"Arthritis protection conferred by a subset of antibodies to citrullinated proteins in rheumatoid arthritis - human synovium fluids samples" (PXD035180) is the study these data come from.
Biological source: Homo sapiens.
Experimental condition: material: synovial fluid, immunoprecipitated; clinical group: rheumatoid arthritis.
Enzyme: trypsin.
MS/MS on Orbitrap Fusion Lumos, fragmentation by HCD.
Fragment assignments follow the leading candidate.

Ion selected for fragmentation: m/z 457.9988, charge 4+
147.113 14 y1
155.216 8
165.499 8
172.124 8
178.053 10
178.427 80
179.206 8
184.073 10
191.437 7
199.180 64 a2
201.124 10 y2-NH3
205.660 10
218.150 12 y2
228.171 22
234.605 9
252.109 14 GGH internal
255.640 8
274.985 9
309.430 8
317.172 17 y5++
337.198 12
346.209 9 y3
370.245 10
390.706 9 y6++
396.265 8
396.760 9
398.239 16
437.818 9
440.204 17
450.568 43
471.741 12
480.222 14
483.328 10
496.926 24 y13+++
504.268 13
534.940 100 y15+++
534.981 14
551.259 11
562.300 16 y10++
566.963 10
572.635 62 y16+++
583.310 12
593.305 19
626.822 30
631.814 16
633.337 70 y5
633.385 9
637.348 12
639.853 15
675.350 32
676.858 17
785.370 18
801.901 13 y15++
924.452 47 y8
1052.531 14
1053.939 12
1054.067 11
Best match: ILGGHLDAKGSFPW[+3.9949]QAK
ID confidence: fairly high, 85%
PTMs: oxidation to kynurenine on W14
Monoisotopic mass: 1827.9632 Da
Intensity explained: 43%
Bond coverage: 10 of 16
Observed mass: 1827.966 Da
Order not fixed by the main ion series: H5-D7, A8-K9, G10-S11, P13-W14